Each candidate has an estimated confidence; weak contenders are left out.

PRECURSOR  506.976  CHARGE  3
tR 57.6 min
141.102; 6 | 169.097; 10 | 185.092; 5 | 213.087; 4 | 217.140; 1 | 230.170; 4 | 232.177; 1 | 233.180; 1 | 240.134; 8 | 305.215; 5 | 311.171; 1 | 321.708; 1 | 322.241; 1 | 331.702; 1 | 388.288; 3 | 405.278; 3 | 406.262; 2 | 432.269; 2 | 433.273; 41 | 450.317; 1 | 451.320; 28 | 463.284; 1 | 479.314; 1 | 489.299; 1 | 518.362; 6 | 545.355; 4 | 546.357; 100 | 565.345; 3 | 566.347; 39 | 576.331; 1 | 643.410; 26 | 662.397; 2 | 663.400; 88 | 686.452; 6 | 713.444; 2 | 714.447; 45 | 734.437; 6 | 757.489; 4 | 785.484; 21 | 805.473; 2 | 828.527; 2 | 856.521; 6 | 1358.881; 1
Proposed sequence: [+304.2071]-QLPAAAPDK[+304.2071] 0.99
PTMs: a TMTpro tag on the N-terminus and a TMTpro tag on K9 | Share of listed intensity explained: 93% | Backbone bonds with an ion: 8 of 8 | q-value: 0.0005
Ion assignments:
- 141.102: internal PA-CO
- 169.097: internal PA
- 185.092: internal PD-CO
- 213.087: internal PD
- 240.134: internal PAA
- 305.215: tag ion
- 311.171: internal PAAA
- 405.278: a1
- 433.273: b1
- 451.320: y1
- 518.362: a2
- 546.357: b2
- 566.347: y2
- 643.410: b3
- 663.400: y3
- 686.452: a4
- 714.447: b4
- 734.437: y4
- 757.489: a5
- 785.484: b5
- 805.473: y5
- 828.527: a6
- 856.521: b6

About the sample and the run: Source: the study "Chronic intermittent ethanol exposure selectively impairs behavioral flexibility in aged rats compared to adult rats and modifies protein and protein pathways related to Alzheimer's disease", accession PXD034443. Sample species: Rattus norvegicus. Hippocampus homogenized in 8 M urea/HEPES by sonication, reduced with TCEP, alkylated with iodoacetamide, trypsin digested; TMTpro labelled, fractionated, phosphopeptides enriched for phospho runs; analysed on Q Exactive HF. Recorded for this sample: material: hippocampus; time: young adult (8 weeks old at start); tmt mix: ethanol gavage and water gavage rats; fraction: 4. The proteins were cleaved with trypsin. The instrument in this experiment was Q Exactive HF.